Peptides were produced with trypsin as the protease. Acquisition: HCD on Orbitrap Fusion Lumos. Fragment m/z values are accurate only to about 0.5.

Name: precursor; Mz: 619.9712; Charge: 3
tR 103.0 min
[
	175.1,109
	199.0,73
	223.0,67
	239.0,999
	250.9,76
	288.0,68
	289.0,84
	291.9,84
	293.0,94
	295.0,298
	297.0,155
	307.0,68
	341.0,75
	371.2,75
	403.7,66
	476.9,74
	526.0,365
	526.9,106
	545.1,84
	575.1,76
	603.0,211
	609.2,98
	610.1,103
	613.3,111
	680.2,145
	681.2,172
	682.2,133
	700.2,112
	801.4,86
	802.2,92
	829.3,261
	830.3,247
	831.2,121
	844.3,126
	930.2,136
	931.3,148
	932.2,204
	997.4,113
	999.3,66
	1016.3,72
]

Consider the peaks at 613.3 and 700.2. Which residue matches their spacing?
A residue mass of 87.0, that of serine (S), matches the observed gap of 86.9.

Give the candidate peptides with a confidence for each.
* RDVIESEVSYACMVTR	almost certain, 99%

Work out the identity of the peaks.
175.1 y1
307.0 b5++
371.2 b3
609.2 y5
613.3 b5
680.2 y6
700.2 b6
801.4 a7
829.3 b7
930.2 y8
997.4 b9-H2O